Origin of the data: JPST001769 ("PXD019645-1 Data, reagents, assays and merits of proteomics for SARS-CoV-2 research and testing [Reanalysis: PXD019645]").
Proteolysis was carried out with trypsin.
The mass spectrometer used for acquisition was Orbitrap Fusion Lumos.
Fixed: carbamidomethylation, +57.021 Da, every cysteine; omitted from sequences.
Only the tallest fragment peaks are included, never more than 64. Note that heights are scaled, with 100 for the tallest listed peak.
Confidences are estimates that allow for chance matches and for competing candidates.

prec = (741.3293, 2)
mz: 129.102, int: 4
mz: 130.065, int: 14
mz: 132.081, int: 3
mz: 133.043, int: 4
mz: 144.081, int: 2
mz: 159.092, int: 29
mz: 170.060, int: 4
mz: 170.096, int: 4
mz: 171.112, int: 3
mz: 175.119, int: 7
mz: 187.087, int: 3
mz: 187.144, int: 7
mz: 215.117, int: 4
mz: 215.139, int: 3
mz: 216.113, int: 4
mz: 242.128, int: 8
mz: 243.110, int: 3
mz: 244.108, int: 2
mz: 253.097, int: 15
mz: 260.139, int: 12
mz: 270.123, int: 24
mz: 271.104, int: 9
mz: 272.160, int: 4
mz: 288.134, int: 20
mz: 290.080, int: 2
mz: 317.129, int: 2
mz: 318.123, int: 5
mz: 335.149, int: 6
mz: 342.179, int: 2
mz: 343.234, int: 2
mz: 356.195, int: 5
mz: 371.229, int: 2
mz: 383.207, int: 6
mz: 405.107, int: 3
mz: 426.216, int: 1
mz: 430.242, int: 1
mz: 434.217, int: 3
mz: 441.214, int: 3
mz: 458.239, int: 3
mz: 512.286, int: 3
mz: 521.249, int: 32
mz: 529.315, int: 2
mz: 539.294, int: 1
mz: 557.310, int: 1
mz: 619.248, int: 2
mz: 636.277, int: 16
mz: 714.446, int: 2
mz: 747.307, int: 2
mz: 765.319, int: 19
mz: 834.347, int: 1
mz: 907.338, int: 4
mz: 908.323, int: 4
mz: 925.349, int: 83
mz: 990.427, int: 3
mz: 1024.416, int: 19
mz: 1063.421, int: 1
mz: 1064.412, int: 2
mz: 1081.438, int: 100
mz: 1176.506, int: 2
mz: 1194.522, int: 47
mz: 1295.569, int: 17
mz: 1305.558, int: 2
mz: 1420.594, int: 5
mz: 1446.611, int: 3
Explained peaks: 175.119 is y1; 335.149 is y2; 434.217 is y3; 521.249 is y4; 636.277 is y5; 765.319 is y6; 925.349 is y7; 1024.416 is y8; 1081.438 is y9; 1194.522 is y10; 1295.569 is y11; 288.134 is b2; 458.239 is b4; 557.310 is b5; 318.123 is y2-NH3; 619.248 is y5-NH3; 747.307 is y6-H2O; 907.338 is y7-H2O; 908.323 is y7-NH3; 1063.421 is y9-H2O; 1064.412 is y9-NH3; 1176.506 is y10-H2O; 270.123 is b2-H2O; 383.207 is b3-H2O; 539.294 is b5-H2O; 260.139 is a2; 430.242 is a4; 529.315 is a5; 171.112 is internal-IG; 187.144 is internal-TI-CO; 215.139 is internal-TI; 272.160 is internal-TIG; 290.080 is internal-CE; 317.129 is internal-GVC; 371.229 is internal-TIGV; 405.107 is internal-CED; 133.043 is immonium C(cam); 159.092 is immonium W
Suggested sequence: WTIGVCEDSVCR
Confidence: 99%
Chemical formula: C61H96N18O21S2
Calculated monoisotopic mass: 1480.6439 Da
Precursor error: +0.1 ppm
Neutral mass: 1480.644 Da
Order taken from the database: none